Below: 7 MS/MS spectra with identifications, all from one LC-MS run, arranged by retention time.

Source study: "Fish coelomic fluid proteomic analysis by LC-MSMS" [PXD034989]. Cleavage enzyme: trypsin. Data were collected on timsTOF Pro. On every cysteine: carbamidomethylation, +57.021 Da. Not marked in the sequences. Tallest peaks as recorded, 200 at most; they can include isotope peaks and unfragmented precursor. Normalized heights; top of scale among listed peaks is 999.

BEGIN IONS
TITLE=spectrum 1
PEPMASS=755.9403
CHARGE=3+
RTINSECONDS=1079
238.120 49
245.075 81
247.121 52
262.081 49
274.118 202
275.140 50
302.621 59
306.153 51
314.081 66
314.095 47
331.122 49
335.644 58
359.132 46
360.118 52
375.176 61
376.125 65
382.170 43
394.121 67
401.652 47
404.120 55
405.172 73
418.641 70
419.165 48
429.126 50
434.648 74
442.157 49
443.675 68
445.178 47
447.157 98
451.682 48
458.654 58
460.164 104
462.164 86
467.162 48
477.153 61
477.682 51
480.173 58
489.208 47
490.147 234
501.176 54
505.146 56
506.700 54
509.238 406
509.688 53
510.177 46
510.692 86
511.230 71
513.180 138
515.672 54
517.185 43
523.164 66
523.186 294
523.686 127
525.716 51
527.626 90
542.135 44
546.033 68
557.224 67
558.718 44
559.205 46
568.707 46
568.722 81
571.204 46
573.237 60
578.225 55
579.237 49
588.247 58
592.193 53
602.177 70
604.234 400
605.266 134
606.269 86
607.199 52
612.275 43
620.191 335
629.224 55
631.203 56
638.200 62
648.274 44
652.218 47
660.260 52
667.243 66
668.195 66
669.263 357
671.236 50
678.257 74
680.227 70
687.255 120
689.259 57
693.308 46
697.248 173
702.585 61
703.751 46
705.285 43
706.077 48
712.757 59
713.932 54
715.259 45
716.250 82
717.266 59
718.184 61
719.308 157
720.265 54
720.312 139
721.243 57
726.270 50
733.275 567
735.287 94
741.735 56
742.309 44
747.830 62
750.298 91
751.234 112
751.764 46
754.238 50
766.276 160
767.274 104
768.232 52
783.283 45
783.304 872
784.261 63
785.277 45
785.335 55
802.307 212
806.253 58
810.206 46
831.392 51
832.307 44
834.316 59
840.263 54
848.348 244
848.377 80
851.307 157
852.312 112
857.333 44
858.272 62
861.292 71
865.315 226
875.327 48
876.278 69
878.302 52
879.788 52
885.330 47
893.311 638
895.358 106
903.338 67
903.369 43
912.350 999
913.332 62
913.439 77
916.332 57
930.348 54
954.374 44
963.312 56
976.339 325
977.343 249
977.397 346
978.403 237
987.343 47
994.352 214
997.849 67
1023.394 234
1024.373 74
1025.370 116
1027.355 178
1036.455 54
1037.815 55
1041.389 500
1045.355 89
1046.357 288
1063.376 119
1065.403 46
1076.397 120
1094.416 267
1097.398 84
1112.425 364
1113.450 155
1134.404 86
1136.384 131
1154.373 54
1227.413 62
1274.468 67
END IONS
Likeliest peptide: LCTNDECTCAEENCSM(+15.99)QK [99%]
Molecular formula: C83H136N26O38S5
Monoisotopic mass: 2264.8112 Da
Backbone bonds with an ion: 12 of 17
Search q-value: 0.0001
Precursor neutral mass: 2264.799 Da
Annotated peaks: 245.075 int DE, 262.081 int CT, 274.118 b2, 331.122 int TND, 376.125 int CTN, 404.120 int ENC, 405.172 y3-NH3, 460.164 int TNDE, 462.164 int TCAE, 489.208 b4, 509.238 y4, 604.234 b5, 605.266 y5-CH4SO, 606.269 y5-CH4SO isotope, 669.263 y5, 687.255 y11(2+), 705.285 a6, 715.259 b6-H2O, 716.250 b6-NH3, 719.308 y6-CH4SO, 720.312 y6-CH4SO isotope, 733.275 b6, 766.276 y6-NH3, 767.274 y6-NH3 isotope, 783.304 y6, 848.348 y7-CH4SO, 865.315 a7, 876.278 b7-NH3, 893.311 b7, 912.350 y7, 976.339 b8-H2O, 977.343 b8-H2O isotope, 977.397 y8-CH4SO, 978.403 y8-CH4SO isotope, 994.352 b8, 1041.389 y8, 1094.416 y9-H2O, 1112.425 y9, 1154.373 b9

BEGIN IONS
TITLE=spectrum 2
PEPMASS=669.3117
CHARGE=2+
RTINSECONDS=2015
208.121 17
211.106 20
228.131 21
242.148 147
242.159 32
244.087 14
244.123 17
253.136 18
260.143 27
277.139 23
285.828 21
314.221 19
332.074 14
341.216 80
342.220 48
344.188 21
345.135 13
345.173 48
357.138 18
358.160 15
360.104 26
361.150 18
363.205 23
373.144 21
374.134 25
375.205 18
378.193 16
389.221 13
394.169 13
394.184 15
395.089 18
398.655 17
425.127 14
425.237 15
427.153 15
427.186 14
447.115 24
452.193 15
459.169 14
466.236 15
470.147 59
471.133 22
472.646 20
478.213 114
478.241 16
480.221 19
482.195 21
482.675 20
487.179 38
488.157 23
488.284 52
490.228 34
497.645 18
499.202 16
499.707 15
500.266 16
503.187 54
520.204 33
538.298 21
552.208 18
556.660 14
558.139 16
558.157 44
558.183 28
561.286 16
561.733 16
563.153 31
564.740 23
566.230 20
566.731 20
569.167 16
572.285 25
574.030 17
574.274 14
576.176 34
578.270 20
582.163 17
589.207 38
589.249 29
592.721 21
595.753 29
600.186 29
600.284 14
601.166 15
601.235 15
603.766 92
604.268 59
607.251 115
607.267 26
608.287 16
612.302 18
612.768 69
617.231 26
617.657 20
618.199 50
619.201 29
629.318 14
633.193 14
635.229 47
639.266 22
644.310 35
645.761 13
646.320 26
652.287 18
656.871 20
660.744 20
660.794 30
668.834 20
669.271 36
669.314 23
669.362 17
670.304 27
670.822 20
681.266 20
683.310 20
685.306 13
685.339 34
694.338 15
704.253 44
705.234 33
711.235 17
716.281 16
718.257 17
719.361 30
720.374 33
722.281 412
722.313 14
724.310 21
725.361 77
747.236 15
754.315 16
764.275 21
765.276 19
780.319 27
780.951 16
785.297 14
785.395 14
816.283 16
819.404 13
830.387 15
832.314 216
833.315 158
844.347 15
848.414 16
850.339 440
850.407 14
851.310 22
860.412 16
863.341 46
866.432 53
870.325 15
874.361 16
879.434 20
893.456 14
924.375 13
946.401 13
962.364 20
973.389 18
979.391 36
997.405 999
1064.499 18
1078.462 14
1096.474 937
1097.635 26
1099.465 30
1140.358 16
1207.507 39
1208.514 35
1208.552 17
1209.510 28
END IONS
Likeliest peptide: LQVFQDEDESK [99%]
Molecular formula: C57H88N14O23
Monoisotopic mass: 1336.6147 Da
Backbone bonds with an ion: 7 of 10
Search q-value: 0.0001
Precursor neutral mass: 1336.609 Da
Annotated peaks: 228.131 int QV, 242.148 b2, 341.216 b3, 345.173 y3-H2O, 360.104 int DED, 478.213 y4, 488.157 int QDED, 488.284 b4, 490.228 int VFQD, 499.202 y8(2+), 499.707 y8(2+) isotope, 520.204 int FQDE, 589.249 y5-H2O, 603.766 y10-H2O(2+), 604.268 y10-H2O(2+) isotope, 607.251 y5, 612.768 y10(2+), 660.794 precursor-NH3(2+), 669.314 precursor(2+), 722.281 y6, 850.339 y7, 860.412 b7, 979.391 y8-H2O, 997.405 y8, 1078.462 y9-H2O, 1096.474 y9, 1207.507 y10-NH3, 1208.514 y10-NH3 isotope, 1209.510 y10-NH3 2nd isotope

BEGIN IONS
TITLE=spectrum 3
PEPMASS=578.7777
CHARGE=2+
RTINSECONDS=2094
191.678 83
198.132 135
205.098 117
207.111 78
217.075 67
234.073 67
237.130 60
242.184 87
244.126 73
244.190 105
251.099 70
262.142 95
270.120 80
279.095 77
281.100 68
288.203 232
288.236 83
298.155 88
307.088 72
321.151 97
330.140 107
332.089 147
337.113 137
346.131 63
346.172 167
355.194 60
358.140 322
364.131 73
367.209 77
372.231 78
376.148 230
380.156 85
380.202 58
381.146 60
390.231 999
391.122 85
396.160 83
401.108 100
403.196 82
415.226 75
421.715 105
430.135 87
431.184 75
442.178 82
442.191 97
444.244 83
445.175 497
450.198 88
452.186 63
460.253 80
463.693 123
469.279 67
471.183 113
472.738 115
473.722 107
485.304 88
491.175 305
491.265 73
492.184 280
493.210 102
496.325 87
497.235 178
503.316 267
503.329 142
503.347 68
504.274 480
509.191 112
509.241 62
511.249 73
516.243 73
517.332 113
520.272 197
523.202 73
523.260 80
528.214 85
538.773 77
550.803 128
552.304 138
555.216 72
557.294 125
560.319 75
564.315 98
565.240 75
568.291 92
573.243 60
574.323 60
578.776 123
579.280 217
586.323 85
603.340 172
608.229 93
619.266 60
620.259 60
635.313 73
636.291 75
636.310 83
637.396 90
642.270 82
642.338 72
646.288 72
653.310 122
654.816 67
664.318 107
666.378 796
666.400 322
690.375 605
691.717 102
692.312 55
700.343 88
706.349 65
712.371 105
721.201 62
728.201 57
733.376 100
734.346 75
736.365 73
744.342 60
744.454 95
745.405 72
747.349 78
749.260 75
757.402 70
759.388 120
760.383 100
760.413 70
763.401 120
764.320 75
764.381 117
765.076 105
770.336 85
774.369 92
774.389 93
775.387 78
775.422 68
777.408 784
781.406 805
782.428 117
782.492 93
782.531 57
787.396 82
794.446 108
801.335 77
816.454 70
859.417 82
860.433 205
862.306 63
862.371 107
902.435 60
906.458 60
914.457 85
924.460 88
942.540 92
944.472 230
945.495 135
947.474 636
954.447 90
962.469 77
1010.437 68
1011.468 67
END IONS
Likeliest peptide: (-17.03)-QTYDYLKDK [99%]
Molecular formula: C53H77N11O18
Monoisotopic mass: 1155.5448 Da
Backbone bonds with an ion: 8 of 8
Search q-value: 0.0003
Precursor neutral mass: 1155.541 Da
Annotated peaks: 244.126 y2-H2O, 262.142 y2, 358.140 b3-H2O, 376.148 b3, 390.231 y3, 472.738 y7(2+), 485.304 y4-H2O, 491.175 b4, 503.316 y4, 520.272 int DYLK, 523.260 y8(2+), 578.776 precursor(2+), 666.378 y5, 763.401 y6-H2O, 764.381 y6-NH3, 781.406 y6, 944.472 y7, 1010.437 b8
Looks chimeric with: FSM(+15.99)SSVTDLR, 2+, precursor 579.77. Ions: 288.203 y2, 504.274 y4, 603.340 y5, 690.375 y6, 777.408 y7, 1011.468 y9

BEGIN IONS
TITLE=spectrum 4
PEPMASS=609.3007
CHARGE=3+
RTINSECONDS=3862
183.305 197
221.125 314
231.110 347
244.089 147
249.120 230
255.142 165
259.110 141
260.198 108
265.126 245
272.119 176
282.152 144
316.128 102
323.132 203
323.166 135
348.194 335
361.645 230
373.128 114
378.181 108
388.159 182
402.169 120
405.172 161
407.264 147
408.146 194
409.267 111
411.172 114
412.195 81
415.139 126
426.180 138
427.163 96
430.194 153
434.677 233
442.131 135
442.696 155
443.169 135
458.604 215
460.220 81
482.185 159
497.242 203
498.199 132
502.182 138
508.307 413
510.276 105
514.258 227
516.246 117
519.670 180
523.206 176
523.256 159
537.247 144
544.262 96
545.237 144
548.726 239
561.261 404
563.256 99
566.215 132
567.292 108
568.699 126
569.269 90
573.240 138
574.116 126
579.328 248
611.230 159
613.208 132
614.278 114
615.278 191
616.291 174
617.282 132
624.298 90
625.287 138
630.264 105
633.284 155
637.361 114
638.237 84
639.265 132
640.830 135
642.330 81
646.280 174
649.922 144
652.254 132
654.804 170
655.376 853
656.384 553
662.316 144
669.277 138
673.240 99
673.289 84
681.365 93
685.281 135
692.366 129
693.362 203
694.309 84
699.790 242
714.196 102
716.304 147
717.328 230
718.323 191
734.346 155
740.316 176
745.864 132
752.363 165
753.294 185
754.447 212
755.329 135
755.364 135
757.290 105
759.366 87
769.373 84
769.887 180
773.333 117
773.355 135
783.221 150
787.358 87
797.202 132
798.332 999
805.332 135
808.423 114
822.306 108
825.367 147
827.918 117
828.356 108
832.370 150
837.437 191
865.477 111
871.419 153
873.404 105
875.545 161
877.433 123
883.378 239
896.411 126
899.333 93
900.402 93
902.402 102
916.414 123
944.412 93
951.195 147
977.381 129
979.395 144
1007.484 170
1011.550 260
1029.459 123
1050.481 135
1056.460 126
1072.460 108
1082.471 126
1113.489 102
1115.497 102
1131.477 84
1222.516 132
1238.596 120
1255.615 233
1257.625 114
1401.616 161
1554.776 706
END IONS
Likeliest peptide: GDVNGKDEQEVFTFLK [99%]
Molecular formula: C81H124N20O28
Monoisotopic mass: 1824.8894 Da
Backbone bonds with an ion: 9 of 15
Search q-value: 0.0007
Precursor neutral mass: 1824.880 Da
Annotated peaks: 260.198 y2, 348.194 int VFT, 407.264 y3, 430.194 int GKDE, 508.307 y4, 655.376 y5, 656.384 y5 isotope, 669.277 b7-NH3, 692.366 y11(2+), 754.447 y6, 769.373 y13-NH3(2+), 798.332 b8-NH3, 865.477 y7-H2O, 1011.550 y8, 1072.460 b10, 1238.596 y10-NH3, 1255.615 y10, 1401.616 b13-H2O, 1554.776 y13

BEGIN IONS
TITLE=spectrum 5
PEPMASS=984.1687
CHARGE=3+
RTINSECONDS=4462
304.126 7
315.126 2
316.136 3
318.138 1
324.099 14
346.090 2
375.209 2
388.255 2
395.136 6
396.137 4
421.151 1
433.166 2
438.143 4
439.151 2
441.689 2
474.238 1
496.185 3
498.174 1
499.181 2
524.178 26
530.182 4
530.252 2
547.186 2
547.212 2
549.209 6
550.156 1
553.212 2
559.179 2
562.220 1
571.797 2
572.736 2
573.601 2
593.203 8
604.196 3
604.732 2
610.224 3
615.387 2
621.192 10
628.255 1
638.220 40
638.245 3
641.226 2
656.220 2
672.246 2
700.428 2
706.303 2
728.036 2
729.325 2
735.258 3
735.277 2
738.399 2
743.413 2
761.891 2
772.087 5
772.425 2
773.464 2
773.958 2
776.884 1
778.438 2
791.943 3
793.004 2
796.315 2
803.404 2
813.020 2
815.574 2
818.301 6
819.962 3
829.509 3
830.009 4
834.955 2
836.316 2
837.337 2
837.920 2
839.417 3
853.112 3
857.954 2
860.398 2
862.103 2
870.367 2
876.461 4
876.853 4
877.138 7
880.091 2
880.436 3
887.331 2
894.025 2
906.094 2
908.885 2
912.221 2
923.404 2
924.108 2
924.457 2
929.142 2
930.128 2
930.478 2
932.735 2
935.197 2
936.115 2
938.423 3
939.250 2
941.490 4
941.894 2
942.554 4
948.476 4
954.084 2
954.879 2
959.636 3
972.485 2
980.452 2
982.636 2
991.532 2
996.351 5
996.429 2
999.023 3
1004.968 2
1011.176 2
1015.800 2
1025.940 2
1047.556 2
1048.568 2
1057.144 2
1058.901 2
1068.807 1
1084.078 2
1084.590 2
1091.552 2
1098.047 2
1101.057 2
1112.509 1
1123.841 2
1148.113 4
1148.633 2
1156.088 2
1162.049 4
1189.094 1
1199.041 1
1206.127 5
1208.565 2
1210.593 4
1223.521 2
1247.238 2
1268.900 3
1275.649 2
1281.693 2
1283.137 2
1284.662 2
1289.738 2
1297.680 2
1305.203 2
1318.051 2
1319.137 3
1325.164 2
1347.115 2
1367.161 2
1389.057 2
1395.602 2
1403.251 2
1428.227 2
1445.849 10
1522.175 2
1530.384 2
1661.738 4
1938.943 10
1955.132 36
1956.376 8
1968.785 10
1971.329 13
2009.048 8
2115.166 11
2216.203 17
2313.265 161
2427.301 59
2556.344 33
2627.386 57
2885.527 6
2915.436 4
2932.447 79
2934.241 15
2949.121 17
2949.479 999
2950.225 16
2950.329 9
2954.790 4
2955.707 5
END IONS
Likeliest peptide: YCAENPTCPAELVRPIHELAIQAVAK [90%]
Molecular formula: C129H208N36O39S2
Monoisotopic mass: 2949.4841 Da
Backbone bonds with an ion: 15 of 25
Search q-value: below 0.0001
Precursor neutral mass: 2949.484 Da
Annotated peaks: 315.126 int AEN, 324.099 b2, 388.255 y4, 395.136 b3, 496.185 a4, 524.178 b4, 610.224 a5, 621.192 b5-NH3, 638.220 b5, 700.428 y7, 735.277 b6, 818.301 b7-H2O, 829.509 y15(2+), 830.009 y15(2+) isotope, 836.316 b7, 876.461 y24(3+), 894.025 y16(2+), 942.554 y9, 996.351 b8, 1004.968 b17(2+), 1289.738 y12, 1367.161 b24(2+), 1445.849 y13, 1661.738 b14, 1955.132 y18, 2115.166 y19, 2216.203 y20, 2313.265 y21, 2427.301 y22, 2556.344 y23, 2627.386 y24

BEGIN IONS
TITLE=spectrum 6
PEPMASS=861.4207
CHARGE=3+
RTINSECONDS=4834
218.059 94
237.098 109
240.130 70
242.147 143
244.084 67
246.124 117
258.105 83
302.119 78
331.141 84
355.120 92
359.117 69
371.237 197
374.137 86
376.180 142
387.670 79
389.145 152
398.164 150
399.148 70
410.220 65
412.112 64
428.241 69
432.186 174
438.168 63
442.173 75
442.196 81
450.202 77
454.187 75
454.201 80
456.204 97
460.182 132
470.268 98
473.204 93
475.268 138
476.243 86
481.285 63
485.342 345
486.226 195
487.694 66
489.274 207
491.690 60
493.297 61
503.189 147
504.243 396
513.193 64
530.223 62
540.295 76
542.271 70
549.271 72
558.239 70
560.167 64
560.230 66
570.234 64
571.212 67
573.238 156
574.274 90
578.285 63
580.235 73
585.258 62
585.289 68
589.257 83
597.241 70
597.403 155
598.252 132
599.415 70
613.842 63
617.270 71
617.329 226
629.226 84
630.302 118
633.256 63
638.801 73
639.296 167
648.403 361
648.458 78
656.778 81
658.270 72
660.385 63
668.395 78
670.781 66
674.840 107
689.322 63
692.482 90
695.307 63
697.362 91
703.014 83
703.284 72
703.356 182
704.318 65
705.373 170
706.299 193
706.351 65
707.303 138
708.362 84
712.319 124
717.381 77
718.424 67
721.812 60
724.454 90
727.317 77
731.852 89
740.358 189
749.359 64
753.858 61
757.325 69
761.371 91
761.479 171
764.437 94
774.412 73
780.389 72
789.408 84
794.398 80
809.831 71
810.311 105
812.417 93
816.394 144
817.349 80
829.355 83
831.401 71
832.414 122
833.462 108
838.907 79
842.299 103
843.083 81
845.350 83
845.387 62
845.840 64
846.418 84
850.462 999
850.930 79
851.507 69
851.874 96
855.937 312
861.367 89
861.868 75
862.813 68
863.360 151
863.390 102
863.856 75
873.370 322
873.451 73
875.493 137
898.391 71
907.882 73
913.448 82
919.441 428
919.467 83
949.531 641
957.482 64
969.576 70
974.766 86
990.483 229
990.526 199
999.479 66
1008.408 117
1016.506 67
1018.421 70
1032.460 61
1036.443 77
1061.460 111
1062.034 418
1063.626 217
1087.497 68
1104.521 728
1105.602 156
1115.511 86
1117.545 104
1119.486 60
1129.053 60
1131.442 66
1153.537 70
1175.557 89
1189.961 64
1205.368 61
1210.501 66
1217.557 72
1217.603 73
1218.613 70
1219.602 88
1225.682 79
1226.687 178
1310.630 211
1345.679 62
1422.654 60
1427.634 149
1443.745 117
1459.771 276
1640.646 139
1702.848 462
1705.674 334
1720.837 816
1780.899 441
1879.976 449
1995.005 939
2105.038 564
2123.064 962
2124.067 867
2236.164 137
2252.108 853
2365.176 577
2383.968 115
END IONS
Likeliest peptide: GCLEQDVAYSSFYLVSDYPIKK [99%]
Molecular formula: C118H176N26O37S
Monoisotopic mass: 2581.2410 Da
Backbone bonds with an ion: 15 of 21
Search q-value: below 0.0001
Precursor neutral mass: 2581.240 Da
Annotated peaks: 218.059 b2, 258.105 int EQ, 331.141 b3, 432.186 a4, 442.173 b4-H2O, 460.182 b4, 475.268 y8(2+), 485.342 y4, 570.234 b5-H2O, 571.212 b5-NH3, 648.403 y5, 850.462 y7, 873.370 b8, 949.531 y8, 1018.421 b9-H2O, 1036.443 b9, 1062.034 y18(2+), 1117.545 y19-H2O(2+), 1210.501 b11, 1225.682 y10, 1459.771 y12, 1780.899 y15, 1879.976 y16, 1995.005 y17, 2105.038 y18-H2O, 2123.064 y18, 2124.067 y18 isotope, 2252.108 y19, 2365.176 y20
Looks chimeric with: QVDCLLDDYIIPVR, 2+, precursor 859.94. Ions: 371.237 y3, 503.189 b4, 597.403 y5, 875.493 y7, 990.526 y8

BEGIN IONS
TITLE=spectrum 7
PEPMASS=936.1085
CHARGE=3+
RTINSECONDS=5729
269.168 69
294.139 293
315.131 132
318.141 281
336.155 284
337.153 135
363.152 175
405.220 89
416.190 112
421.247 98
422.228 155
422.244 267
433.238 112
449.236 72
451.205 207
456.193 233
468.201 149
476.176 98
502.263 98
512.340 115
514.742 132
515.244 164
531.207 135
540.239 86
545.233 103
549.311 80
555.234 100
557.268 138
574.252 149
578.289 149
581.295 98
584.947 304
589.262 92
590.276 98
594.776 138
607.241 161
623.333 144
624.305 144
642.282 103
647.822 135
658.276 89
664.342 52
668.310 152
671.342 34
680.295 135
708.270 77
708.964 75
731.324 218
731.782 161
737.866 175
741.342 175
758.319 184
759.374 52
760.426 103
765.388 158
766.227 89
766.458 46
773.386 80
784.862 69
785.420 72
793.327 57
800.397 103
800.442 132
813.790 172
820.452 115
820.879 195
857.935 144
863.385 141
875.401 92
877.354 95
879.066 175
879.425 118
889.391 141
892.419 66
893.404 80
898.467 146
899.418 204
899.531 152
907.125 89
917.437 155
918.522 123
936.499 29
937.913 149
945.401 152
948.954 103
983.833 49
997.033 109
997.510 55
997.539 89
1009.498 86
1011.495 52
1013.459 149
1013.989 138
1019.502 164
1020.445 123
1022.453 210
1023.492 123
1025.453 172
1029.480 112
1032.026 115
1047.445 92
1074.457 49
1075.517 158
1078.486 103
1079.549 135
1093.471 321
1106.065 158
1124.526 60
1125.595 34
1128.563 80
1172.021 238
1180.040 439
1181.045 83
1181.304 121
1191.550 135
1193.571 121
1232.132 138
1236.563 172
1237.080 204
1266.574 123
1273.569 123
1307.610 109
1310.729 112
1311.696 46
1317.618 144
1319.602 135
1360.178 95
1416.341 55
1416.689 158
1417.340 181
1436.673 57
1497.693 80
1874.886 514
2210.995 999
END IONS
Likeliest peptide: ATYLFGQEVDGTAYVVFGVM(+15.99)QDDHK [90%]
Molecular formula: C126H184N30O41S
Monoisotopic mass: 2805.2956 Da
Backbone bonds with an ion: 11 of 24
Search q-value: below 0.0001
Precursor neutral mass: 2805.304 Da
Annotated peaks: 318.141 b3-H2O, 336.155 b3, 449.236 b4, 578.289 b5-H2O, 642.282 y5, 892.419 b8-H2O, 893.404 b8-NH3, 899.418 y16(2+), 945.401 y8, 948.954 y17(2+), 1009.498 b9, 1013.459 y18(2+), 1074.457 y9-H2O, 1124.526 b10, 1191.550 y10, 1273.569 y11-NH3, 1317.618 y23(2+), 1436.673 y12-NH3, 2210.995 y20